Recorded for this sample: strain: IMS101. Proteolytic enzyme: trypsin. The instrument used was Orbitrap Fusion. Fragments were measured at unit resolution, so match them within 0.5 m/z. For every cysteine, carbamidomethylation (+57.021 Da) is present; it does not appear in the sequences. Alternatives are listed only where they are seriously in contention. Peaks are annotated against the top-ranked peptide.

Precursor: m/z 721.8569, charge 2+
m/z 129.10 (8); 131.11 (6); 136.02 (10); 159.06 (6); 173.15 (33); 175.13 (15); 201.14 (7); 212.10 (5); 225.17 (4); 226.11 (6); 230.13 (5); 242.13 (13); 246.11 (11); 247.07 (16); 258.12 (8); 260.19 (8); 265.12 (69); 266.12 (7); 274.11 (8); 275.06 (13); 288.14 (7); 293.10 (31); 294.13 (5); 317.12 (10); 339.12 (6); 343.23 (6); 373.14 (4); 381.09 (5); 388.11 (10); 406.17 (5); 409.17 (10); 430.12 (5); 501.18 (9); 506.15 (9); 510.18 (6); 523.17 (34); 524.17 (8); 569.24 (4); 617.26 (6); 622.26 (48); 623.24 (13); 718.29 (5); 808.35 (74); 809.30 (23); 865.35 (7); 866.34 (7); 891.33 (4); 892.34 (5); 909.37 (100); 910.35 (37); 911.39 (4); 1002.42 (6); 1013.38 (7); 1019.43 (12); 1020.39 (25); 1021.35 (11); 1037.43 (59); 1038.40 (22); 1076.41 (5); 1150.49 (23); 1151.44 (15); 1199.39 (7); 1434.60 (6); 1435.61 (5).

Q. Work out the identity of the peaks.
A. [(136.02, "immonium Y"), (159.06, "immonium W"), (175.13, "y1"), (246.11, "y2"), (265.12, "a2"), (275.06, "b2-H2O"), (293.10, "b2"), (388.11, "b3-H2O"), (406.17, "b3"), (409.17, "y3"), (506.15, "y4-NH3 or a4"), (510.18, "y8-H2O^2+"), (523.17, "y4"), (524.17, "y4 iso1"), (617.26, "b5-H2O"), (622.26, "y5"), (623.24, "y5 iso1"), (808.35, "y6"), (809.30, "y6 iso1"), (891.33, "y7-H2O"), (909.37, "y7"), (910.35, "y7 iso1"), (1019.43, "y8-H2O"), (1020.39, "y8-NH3"), (1021.35, "y8-NH3 iso1"), (1037.43, "y8"), (1038.40, "y8 iso1"), (1150.49, "y9"), (1151.44, "y9 iso1")]

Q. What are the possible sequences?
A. EYLQTWVNYAR
Match probability: 0.99

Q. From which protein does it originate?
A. LL-diaminopimelate aminotransferase (dapL, Q10ZC3), residues 196 to 206.

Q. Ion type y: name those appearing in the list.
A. y1, y2, y3, y4, y5, y6, y7, y8 and y9.